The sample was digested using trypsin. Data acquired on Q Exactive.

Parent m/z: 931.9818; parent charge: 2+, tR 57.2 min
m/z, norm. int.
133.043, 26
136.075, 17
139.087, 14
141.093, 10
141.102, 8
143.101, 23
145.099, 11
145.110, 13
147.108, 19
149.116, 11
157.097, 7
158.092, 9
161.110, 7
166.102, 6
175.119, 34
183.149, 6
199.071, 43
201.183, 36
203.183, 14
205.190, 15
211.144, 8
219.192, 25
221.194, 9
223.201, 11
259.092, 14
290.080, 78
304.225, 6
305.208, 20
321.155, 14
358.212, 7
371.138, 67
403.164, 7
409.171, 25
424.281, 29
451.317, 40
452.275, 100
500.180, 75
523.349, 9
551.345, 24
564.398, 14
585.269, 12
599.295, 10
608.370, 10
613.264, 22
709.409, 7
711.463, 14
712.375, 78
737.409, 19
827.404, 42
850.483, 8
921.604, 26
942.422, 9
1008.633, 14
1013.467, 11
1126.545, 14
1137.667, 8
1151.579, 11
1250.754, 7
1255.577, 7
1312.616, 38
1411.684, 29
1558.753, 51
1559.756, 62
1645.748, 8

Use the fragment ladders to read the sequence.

The 2+ precursor ion, m/z 931.9818, has neutral mass 1861.949 Da.

Starting from water plus a proton (19.018), the y series reads from the C-terminus:
y1 175.119: +156.101 = R
y? 599.295: +424.176 = an unread stretch
y? 712.375: +113.080 = L/I
y? 827.404: +115.029 = D
y? 942.422: +115.018 = D
y? 1013.467: +71.045 = A
y? 1126.545: +113.078 = L/I
y? 1255.577: +129.032 = E
y? 1312.616: +57.039 = G
y? 1411.684: +99.068 = V
From the final y ion to the full peptide (MH+): 451.27 = F with the terminal +304.21

The b series goes from the N-terminus, and its starting value is a proton (1.007):
b1 452.275: +451.268 = F with the terminal +304.21
b2 551.345: +99.070 = V
b3 608.370: +57.025 = G
b4 737.409: +129.039 = E
b5 850.483: +113.074 = L/I
b? 1151.579: +301.096 = a gap that could be D + W

Partial sequence: (itraq8)-FVGELADDL<424.176>R. Mass does not tell L from I, so L stands for either.

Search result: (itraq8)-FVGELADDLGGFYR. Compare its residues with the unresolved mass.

GGFY weighs 424.175, for the gap of 424.176.
Peptide mass: 1861.952 Da (calculated).

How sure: 99%
What each peak is:
Imm-Y 136.075
y1-17 158.092
y1 175.119
y2-17 321.155
a1 424.281
b1 452.275
a2 523.349
b2 551.345
y5 599.295
b3 608.370
y6 712.375
b4 737.409
y7 827.404
b5 850.483
y8 942.422
y9 1013.467
y10 1126.545
b8 1151.579
y11 1255.577
y12 1312.616
y13 1411.684